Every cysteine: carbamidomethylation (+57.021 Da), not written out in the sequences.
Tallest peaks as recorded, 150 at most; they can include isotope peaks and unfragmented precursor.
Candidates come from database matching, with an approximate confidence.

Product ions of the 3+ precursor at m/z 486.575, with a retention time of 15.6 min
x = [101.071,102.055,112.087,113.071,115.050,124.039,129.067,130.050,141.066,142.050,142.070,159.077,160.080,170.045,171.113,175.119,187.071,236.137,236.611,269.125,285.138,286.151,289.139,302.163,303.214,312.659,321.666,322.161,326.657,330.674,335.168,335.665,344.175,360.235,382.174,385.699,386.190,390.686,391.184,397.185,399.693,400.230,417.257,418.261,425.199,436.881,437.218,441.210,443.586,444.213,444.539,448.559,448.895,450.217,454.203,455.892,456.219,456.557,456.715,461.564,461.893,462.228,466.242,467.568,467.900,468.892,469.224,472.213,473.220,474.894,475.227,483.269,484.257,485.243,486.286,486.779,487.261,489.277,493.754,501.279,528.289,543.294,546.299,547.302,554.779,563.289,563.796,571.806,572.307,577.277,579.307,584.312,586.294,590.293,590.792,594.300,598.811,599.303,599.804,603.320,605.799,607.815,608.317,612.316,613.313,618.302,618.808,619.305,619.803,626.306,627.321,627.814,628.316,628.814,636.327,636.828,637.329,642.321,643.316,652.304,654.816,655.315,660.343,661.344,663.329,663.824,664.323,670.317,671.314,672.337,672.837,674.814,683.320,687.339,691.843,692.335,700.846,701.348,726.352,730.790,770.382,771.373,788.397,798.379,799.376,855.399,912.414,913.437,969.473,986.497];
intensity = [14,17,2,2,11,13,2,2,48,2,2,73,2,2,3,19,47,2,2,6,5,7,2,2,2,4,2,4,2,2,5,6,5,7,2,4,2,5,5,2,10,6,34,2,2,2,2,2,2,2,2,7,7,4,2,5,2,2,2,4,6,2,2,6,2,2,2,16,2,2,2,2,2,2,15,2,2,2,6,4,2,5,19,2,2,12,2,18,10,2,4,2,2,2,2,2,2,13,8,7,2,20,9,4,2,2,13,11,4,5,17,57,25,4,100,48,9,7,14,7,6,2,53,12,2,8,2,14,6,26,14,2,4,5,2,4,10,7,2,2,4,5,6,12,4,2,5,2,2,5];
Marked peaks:
| m/z | ion |
|---|---|
| 175.12 | y1+ +R |
| 417.26 | y2+ +K(gg) |
| 546.30 | y3+ +E |
| 660.34 | y4+ +N |
| 330.67 | y4++ |
| 788.40 | y5+ +Q |
| 986.50 | y7+ +PT |
| 493.75 | y7++ |
| 571.81 | y8++ +R |
| 636.33 | y9++ +E |
| 700.85 | y10++ +E |
| 467.57 | y10+++ |
| 187.07 | b2+ +GE |
| 472.21 | b4+ +ER |
| 236.61 | b4++ |
| 285.14 | b5++ +P |
| 670.32 | b6+ +T |
| 335.67 | b6++ |
| 798.38 | b7+ +Q |
| 399.69 | b7++ |
| 912.41 | b8+ +N |
| 400.23 | y2-NH3+ |
| 528.29 | y3-H2O+ |
| 643.32 | y4-NH3+ |
| 321.67 | y4-H2O++ |
| 322.16 | y4-NH3++ |
| 770.38 | y5-H2O+ |
| 771.37 | y5-NH3+ |
| 385.70 | y5-H2O++ |
| 386.19 | y5-NH3++ |
| 969.47 | y7-NH3+ |
| 563.29 | y8-NH3++ |
| 627.32 | y9-H2O++ |
| 627.81 | y9-NH3++ |
| 691.84 | y10-H2O++ |
| 692.34 | y10-NH3++ |
| 454.20 | b4-H2O+ |
| 652.30 | b6-H2O+ |
| 326.66 | b6-H2O++ |
| 390.69 | b7-H2O++ |
| 159.08 | a2+ |
| 642.32 | a6+ |
| 286.15 | internal-ER |
| 441.21 | internal-PTQN |
| 483.27 | internal-RPTQ |
| 101.07 | imm(Q) |
| 102.06 | imm(E) |
| 112.09 | imm(R-NH3) |
| 160.08 | a2+ M+1 |
| 418.26 | y2+ M+1 |
| 467.90 | y10+++ M+1 |
| 473.22 | b4+ M+1 |
| 547.30 | y3+ M+1 |
| 563.80 | y8-NH3++ M+1 |
| 572.31 | y8++ M+1 |
| 628.32 | y9-NH3++ M+1 |
| 628.81 | y9-NH3++ M+2 |
| 636.83 | y9++ M+1 |
| 637.33 | y9++ M+2 |
| 661.34 | y4+ M+1 |
| 671.31 | b6+ M+1 |
| 701.35 | y10++ M+1 |
| 799.38 | b7+ M+1 |
Candidate peptides:
1. GEERPTQNEK(gg)R, probability 99%
Mods: a diglycine remnant of ubiquitin on K10
Formula: C57H96N22O23
Explained intensity: 65%
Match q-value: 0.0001
Source protein: Heterogeneous nuclear ribonucleoprotein M (Hnrnpm, Q9D0E1)
Species: Mus musculus
Neutral mass: 1456.703 Da
Stretches of unproven order: none

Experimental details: Derived from Mus musculus. Conditions of this sample: material: macrophages; treatment: vehicle (PBS); extract: K-ε-GG ubiquitin remnant peptide enrichment. The digestion used trypsin. These are HCD spectra acquired on Q Exactive.